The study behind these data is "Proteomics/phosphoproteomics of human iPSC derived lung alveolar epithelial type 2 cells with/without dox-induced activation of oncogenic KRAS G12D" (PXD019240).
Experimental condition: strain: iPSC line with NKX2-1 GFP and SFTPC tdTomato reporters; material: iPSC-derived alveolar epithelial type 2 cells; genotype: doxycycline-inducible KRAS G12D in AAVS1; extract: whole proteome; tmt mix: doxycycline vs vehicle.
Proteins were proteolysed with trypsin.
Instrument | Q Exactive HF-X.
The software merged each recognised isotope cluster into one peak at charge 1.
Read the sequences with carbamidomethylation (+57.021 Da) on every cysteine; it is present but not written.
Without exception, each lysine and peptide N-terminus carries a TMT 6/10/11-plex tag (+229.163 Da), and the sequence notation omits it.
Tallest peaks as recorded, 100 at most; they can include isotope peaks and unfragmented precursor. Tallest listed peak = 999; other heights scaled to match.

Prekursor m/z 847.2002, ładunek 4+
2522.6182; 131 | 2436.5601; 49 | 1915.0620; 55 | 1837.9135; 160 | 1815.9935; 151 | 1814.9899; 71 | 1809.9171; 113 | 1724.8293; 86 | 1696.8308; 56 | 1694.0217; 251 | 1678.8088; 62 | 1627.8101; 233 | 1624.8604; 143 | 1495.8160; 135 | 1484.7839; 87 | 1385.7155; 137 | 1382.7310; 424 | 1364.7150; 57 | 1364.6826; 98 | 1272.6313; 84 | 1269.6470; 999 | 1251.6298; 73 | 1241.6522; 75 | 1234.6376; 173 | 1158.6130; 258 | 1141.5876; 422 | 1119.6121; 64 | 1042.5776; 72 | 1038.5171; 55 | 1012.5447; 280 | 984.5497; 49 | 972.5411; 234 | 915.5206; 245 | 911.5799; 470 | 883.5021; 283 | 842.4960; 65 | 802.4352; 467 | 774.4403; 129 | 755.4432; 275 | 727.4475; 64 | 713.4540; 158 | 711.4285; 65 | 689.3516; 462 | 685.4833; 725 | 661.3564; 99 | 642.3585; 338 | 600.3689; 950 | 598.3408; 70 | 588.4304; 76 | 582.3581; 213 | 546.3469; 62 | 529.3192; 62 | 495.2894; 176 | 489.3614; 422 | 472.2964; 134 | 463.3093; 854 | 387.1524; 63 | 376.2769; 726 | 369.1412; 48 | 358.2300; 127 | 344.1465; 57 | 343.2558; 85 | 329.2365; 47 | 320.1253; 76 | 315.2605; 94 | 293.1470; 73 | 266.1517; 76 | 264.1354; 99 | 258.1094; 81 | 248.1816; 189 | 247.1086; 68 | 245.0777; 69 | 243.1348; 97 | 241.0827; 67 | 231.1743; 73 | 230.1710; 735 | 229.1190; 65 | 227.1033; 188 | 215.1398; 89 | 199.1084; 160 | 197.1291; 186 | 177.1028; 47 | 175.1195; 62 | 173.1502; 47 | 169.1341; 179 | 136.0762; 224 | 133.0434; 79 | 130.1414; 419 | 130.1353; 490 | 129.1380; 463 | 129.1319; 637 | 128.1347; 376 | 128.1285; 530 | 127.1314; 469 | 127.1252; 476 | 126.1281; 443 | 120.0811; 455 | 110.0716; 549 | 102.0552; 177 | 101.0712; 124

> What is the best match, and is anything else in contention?
#1 QHFIQEEQILEIDCTM(ox)LTPEPVLK - very strong

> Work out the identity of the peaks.
- y1, 376.2769
- y2, 489.3614
- y3, 588.4304
- y4, 685.4833
- y6, 911.5799
- b1, 358.2300
- b2, 495.2894
- b3, 642.3585
- b4, 755.4432
- b5, 883.5021
- b6, 1012.5447
- b7, 1141.5876
- b8, 1269.6470
- b9, 1382.7310
- b10, 1495.8160
- b11, 1624.8604
- b8-H2O, 1251.6298
- b9-H2O, 1364.7150
- a4, 727.4475
- a6, 984.5497
- a8, 1241.6522
- internal QEE-H2O, 369.1412
- internal QEE, 387.1524
- Q immonium, 101.0712
- E immonium, 102.0552
- H immonium, 110.0716
- F immonium, 120.0811
- C(cam) immonium, 133.0434
- cleaved tag, 230.1710
- tag reporter, 126.1281
- tag reporter, 127.1252
- tag reporter, 127.1314
- tag reporter, 128.1285
- tag reporter, 128.1347
- tag reporter, 129.1319
- tag reporter, 129.1380
- tag reporter, 130.1353
- tag reporter, 130.1414
- cleaved tag M+1, 231.1743

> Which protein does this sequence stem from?
Glycine--tRNA ligase (GARS1, P41250), residues 167 to 190.

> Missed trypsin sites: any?
None were missed.